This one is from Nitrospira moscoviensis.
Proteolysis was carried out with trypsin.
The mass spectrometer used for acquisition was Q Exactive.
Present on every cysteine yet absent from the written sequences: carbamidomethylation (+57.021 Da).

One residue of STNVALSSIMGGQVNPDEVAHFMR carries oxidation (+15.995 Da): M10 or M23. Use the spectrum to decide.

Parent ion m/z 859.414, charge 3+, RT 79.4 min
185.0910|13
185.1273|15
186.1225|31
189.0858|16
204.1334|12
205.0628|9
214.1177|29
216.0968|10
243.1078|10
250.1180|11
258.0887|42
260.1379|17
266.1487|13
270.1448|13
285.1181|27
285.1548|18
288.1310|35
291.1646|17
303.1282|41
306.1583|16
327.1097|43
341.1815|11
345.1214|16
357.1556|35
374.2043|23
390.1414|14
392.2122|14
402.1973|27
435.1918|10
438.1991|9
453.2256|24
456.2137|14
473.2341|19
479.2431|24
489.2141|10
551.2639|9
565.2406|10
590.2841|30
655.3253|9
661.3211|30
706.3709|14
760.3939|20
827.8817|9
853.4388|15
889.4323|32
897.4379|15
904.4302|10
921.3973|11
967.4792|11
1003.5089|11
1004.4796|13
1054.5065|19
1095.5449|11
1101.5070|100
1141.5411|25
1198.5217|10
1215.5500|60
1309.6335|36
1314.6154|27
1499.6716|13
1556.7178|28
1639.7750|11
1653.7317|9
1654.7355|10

STNVALSSIM(ox)GGQVNPDEVAHFMR, modified at M10. Supporting ion data: y5 at 661.3211, y7 at 889.4323 and y10 at 1215.5500. Fit: M10, not M23.

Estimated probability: 90%
Annotated peaks: 185.13 AL internal, 186.12 NV-CO internal, 189.09 b2, 205.06 M(ox)G internal, 214.12 NV internal, 216.10 TN internal, 243.11 GGQ internal, 285.12 b3-H2O, 285.15 NVA internal, 303.13 b3, 306.16 y2, 374.20 a4, 390.14 M(ox)GGQ internal, 402.20 b4, 435.19 SSIM(ox) internal, 453.23 y3, 473.23 b5, 551.26 y9(2+), 590.28 y4, 661.32 y5, 889.43 y7, 1101.51 y9, 1198.52 y10-NH3, 1215.55 y10, 1314.62 y11, 1556.72 y14